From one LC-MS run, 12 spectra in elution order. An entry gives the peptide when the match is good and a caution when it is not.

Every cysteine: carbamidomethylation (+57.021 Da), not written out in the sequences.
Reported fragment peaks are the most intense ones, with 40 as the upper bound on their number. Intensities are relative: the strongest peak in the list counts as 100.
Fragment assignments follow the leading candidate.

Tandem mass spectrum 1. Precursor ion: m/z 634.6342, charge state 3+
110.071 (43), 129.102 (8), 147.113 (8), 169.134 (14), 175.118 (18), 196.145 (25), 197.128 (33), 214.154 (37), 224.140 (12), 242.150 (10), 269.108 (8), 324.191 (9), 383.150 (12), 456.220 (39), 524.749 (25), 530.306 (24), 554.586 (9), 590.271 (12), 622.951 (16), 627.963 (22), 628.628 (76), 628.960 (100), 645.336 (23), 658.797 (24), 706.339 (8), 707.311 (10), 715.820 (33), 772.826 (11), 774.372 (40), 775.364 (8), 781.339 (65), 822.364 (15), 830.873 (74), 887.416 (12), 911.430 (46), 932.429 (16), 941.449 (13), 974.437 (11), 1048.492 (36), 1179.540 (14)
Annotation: 110.071: H immonium, 175.118: y1, 214.154: a2, 224.140: b2-H2O, 242.150: b2, 269.108: internal HM, 324.191: b3-NH3, 383.150: internal MNH, 456.220: y7²⁺, 524.749: y8²⁺, 530.306: y4, 590.271: y9²⁺, 628.628: prec-H2O³⁺, 628.960: prec-NH3³⁺, 645.336: y5, 658.797: y10²⁺, 706.339: b6-NH3, 707.311: y11-NH3²⁺, 715.820: y11²⁺, 772.826: y12-NH3²⁺, 774.372: y6, 781.339: y12²⁺, 822.364: y13-NH3²⁺, 830.873: y13²⁺, 887.416: y14²⁺, 911.430: y7, 974.437: b8-NH3, 1048.492: y8, 1179.540: y9
Best candidate: QLVMNHMHHEDQQVR
Confidence: confident, 99%
Lower-ranked matches: none
Monoisotopic mass: 1900.8785 Da; Precursor error: +1.2 ppm; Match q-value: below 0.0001; Stretches of unproven order: Q12-V14

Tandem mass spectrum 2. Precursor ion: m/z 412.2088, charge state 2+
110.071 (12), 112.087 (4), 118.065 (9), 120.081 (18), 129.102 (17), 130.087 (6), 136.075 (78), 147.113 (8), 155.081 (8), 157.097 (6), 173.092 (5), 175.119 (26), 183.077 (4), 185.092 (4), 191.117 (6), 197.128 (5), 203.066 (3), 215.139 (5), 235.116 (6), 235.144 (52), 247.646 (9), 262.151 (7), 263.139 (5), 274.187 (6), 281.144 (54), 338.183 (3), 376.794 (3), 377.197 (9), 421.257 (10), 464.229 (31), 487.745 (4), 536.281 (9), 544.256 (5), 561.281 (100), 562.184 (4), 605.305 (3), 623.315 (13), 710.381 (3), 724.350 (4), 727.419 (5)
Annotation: 112.087: R-NH3 immonium, 136.075: Y immonium, 157.097: internal PS-CO, 175.119: y1, 185.092: internal PS, 235.144: a2, 263.139: b2, 281.144: y5²⁺, 377.197: y3, 464.229: y4, 544.256: y5-NH3, 561.281: y5, 724.350: y6
Best candidate: VYPSAMR
Confidence: confident, 98%
Lower-ranked matches: none
Monoisotopic mass: 822.4058 Da; Precursor error: -3.4 ppm; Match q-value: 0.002; Stretches of unproven order: A5-M6

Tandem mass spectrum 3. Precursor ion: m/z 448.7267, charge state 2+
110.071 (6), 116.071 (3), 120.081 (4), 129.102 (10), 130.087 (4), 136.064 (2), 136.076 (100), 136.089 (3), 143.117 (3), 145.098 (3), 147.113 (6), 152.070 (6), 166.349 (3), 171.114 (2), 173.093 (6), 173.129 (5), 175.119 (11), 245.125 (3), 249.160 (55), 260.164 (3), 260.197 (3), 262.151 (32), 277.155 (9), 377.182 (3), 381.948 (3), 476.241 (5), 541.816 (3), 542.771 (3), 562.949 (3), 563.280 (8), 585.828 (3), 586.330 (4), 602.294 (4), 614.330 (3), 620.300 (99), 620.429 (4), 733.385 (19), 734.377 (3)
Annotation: 136.076: Y immonium, 143.117: internal LG-CO, 171.114: internal LG, 175.119: y1, 245.125: y2-NH3, 249.160: a2, 262.151: y2, 277.155: b2, 377.182: y3, 563.280: y5, 602.294: y6-H2O, 620.300: y6, 733.385: y7
Best candidate: YLGSVDSR
Confidence: confident, 99%
Lower-ranked matches: none
Monoisotopic mass: 895.4399 Da; Precursor error: -1.2 ppm; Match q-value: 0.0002; Stretches of unproven order: S4-V5

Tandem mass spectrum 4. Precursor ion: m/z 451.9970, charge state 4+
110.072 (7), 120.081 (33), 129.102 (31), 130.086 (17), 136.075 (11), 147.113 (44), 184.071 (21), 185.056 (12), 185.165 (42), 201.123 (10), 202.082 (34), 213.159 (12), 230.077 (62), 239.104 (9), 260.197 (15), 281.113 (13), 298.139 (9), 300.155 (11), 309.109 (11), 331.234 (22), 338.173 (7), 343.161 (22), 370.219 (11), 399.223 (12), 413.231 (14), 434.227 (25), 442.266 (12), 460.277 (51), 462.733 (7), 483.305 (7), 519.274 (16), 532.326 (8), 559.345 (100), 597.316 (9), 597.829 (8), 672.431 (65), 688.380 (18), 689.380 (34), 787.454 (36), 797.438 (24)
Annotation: 129.102: y1-H2O, 130.086: y1-NH3, 136.075: Y immonium, 147.113: y1, 370.219: b3, 462.733: y7²⁺, 483.305: b4, 519.274: y8²⁺, 597.316: y10²⁺
Best candidate: NRVLEGVIDRYQQSK
Confidence: probable, 90%
Lower-ranked matches: none
Monoisotopic mass: 1803.9591 Da; Precursor error: -0.1 ppm; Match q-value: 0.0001; Stretches of unproven order: N1-V3, G6-V7, D9-S14

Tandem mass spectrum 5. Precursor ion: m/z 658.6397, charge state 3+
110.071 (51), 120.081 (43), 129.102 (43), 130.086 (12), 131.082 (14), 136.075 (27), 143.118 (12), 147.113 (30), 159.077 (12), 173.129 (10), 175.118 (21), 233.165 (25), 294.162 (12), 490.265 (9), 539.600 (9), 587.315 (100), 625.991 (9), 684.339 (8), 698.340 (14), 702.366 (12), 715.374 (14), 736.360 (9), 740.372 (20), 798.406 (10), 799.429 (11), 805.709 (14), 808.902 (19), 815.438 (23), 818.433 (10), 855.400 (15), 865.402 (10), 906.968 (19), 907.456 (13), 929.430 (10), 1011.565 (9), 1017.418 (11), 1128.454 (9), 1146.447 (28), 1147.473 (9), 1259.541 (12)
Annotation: 110.071: H immonium, 131.082: a2, 159.077: b2, 175.118: y1, 294.162: y5²⁺, 490.265: y4, 587.315: y5, 698.340: y6-NH3, 715.374: y6, 1017.418: b9, 1128.454: b10-H2O, 1146.447: b10, 1259.541: b11
Best candidate: SAECLHMTSELQPSLDR
Confidence: probable, 90%
Lower-ranked matches: none
Monoisotopic mass: 1972.8983 Da; Precursor error: -0.5 ppm; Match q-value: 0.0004; Stretches of unproven order: S1-A2, E3-S9, S14-D16

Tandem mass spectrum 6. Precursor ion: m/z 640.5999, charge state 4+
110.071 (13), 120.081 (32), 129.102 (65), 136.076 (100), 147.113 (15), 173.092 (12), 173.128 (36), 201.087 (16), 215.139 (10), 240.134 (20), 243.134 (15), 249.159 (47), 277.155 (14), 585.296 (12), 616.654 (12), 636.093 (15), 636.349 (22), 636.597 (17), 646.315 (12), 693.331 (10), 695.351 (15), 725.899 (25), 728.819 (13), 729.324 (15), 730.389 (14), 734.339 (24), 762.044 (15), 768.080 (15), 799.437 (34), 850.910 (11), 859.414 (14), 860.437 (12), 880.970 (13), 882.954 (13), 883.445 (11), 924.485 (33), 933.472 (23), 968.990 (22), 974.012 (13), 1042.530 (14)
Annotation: 110.071: H immonium, 120.081: F immonium, 129.102: y1-H2O, 136.076: Y immonium, 147.113: y1, 215.139: internal LE-CO, 240.134: b2-H2O, 243.134: internal LE, 616.654: y16³⁺, 636.093: prec-H2O⁴⁺, 636.349: prec-NH3⁴⁺, 636.597: prec-NH3⁴⁺ M+1, 725.899: b12²⁺, 730.389: y19³⁺, 768.080: y20³⁺, 799.437: y14²⁺, 880.970: y15²⁺, 924.485: y16²⁺, 974.012: y17²⁺
Best candidate: EKLELVSYFGKRPPGVLHCTTK
Confidence: probable, 90%
Lower-ranked matches: none
Monoisotopic mass: 2558.3679 Da; Precursor error: +1.0 ppm; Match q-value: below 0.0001; Stretches of unproven order: E1-K2, E4-L5, F9-R12, P13-T21

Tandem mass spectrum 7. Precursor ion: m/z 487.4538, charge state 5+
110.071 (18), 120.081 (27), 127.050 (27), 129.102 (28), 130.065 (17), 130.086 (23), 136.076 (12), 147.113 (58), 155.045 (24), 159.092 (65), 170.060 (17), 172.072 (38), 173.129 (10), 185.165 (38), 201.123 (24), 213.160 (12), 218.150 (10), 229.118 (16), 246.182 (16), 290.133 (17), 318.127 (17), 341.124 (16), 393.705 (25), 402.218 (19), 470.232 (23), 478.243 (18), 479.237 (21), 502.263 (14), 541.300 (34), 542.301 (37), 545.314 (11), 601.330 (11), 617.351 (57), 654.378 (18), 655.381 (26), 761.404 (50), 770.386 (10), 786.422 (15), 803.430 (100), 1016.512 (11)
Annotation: 110.071: H immonium, 120.081: F immonium, 129.102: y1-H2O, 130.086: y1-NH3, 136.076: Y immonium, 147.113: y1, 542.301: b4
Best candidate: KYHIDLDPHFNDILGQHSRK
Confidence: possible, 60%
Lower-ranked matches: none

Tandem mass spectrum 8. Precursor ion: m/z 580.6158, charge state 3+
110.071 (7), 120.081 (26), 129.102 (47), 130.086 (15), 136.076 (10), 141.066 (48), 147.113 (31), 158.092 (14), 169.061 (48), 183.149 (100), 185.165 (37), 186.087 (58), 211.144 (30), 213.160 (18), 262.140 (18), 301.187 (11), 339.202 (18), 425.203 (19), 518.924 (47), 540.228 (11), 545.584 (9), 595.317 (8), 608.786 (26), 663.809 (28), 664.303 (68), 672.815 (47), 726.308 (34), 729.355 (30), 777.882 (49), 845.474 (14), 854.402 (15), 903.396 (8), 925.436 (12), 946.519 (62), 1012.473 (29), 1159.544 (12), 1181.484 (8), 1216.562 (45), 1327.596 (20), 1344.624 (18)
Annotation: 120.081: F immonium, 129.102: y1-H2O, 130.086: y1-NH3, 136.076: Y immonium, 147.113: y1, 158.092: a2, 169.061: b2-NH3, 183.149: internal PI-CO, 186.087: b2, 211.144: internal PI, 262.140: y2, 339.202: internal PIQ, 425.203: y3, 518.924: y13³⁺, 540.228: y4, 608.786: y10²⁺, 663.809: y11-H2O²⁺, 664.303: y11-NH3²⁺, 672.815: y11²⁺, 726.308: y5, 729.355: y12²⁺, 777.882: y13²⁺, 854.402: y6, 925.436: y7, 1012.473: y8, 1159.544: y9, 1216.562: y10, 1327.596: y11-NH3, 1344.624: y11
Best candidate: ANPIQGFSAKWDYDK
Confidence: confident, 99%
Lower-ranked matches: none
Monoisotopic mass: 1738.8315 Da; Precursor error: -3.4 ppm; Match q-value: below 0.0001; Stretches of unproven order: A1-N2

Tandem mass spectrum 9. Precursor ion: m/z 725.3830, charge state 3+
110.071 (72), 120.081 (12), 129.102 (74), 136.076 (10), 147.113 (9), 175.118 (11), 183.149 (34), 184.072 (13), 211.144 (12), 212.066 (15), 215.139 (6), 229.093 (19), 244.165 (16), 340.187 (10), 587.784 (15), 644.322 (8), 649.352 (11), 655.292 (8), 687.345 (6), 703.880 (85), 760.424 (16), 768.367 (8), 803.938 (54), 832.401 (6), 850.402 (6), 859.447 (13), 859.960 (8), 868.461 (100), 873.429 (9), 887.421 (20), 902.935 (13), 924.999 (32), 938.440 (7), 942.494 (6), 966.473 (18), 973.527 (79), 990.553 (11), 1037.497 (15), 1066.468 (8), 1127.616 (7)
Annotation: 120.081: F immonium, 136.076: Y immonium, 175.118: y1, 183.149: internal PI-CO, 211.144: internal PI, 212.066: b2-NH3, 229.093: b2, 340.187: internal PIE, 649.352: y17³⁺, 703.880: y12²⁺, 760.424: y13²⁺, 803.938: y14²⁺, 859.447: y15-H2O²⁺, 868.461: y15²⁺, 924.999: y16²⁺, 973.527: y17²⁺
Best candidate: NNPIESIPSYAFNRVPSLR
Confidence: probable, 90%
Lower-ranked matches: none
Monoisotopic mass: 2173.1280 Da; Precursor error: -0.4 ppm; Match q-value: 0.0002; Stretches of unproven order: P8-L18

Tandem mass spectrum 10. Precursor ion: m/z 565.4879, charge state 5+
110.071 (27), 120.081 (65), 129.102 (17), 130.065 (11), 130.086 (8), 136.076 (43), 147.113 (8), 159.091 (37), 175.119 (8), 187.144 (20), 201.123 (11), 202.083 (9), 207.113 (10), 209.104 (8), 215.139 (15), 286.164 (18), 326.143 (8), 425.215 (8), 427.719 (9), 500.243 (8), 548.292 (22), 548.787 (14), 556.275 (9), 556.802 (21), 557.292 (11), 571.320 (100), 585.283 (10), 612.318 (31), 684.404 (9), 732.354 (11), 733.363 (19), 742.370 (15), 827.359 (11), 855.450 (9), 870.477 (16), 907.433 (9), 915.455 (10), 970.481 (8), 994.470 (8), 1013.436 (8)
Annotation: 110.071: H immonium, 120.081: b2-NH3²⁺, 129.102: y1-H2O, 130.086: y1-NH3, 147.113: y1, 427.719: b7²⁺, 500.243: y4, 548.292: b9²⁺, 612.318: b10²⁺, 742.370: y6, 855.450: y7, 970.481: y8
Best candidate: VREFANHLQQLQGAFNDLIEEHSK
Confidence: probable, 90%
Lower-ranked matches: none
Monoisotopic mass: 2822.4100 Da; Precursor error: -2.4 ppm; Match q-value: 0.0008; Stretches of unproven order: V1-H7, L8-Q9, L11-N16, I19-E20, E21-S23
Likely interfering peptide: NSSYFVEWIPNNVK/3 at m/z 566.28, with 202.083: b2, 571.320: y5, 684.404: y6, 827.359: b7, 870.477: y7, 1013.436: b8

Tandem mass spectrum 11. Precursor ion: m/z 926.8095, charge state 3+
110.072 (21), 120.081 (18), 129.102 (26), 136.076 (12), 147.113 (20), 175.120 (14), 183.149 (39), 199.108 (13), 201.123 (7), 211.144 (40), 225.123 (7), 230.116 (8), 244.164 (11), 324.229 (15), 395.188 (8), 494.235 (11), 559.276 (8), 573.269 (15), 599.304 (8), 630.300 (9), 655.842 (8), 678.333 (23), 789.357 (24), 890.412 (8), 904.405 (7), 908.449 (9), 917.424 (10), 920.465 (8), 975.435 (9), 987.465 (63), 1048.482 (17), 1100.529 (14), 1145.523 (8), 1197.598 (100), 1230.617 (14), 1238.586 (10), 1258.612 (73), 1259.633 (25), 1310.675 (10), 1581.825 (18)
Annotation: 129.102: y1-H2O, 147.113: y1, 183.149: internal PI-CO, 199.108: internal PT, 211.144: internal PI, 230.116: internal TQ, 324.229: internal IPI, 395.188: y7²⁺, 494.235: y9²⁺, 559.276: y5-H2O, 573.269: b10²⁺, 599.304: y11²⁺, 655.842: y12²⁺, 678.333: b12²⁺, 789.357: y7, 890.412: y8, 987.465: y9, 1048.482: b9, 1100.529: y10, 1145.523: b10, 1197.598: y11, 1230.617: a11, 1258.612: b11, 1310.675: y12, 1581.825: b14
Best candidate: LTQDSRMESPIPILPLPTPDAETEK
Confidence: probable, 90%
Lower-ranked matches: none
Monoisotopic mass: 2777.4157 Da; Precursor error: -3.3 ppm; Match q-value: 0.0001; Stretches of unproven order: L1-S9, P19-E24

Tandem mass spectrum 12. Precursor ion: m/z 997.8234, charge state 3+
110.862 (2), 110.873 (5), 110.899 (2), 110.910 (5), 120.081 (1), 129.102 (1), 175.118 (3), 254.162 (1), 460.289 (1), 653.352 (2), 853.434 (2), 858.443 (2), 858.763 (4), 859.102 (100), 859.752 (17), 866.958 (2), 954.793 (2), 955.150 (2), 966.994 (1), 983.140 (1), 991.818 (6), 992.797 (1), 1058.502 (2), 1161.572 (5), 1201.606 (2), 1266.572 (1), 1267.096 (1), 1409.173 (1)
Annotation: 175.118: y1, 460.289: y4, 653.352: y11²⁺, 858.443: y15-NH3²⁺, 866.958: y15²⁺, 966.994: y17²⁺, 991.818: prec-H2O³⁺, 1058.502: b18²⁺, 1161.572: y20²⁺, 1409.173: b25²⁺
Best candidate: EATDPRPYEAENAIESWRTSVETALR
Confidence: probable, 90%
Lower-ranked matches: none
Monoisotopic mass: 2990.4370 Da; Precursor error: +3.8 ppm; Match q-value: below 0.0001; Stretches of unproven order: E1-R6, P7-E9, A10-E11, N12-E15, S16-R18, T19-E22, T23-L25

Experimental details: The study covers Homo sapiens and Mus musculus. Protease: trypsin. Peptides were fragmented with HCD.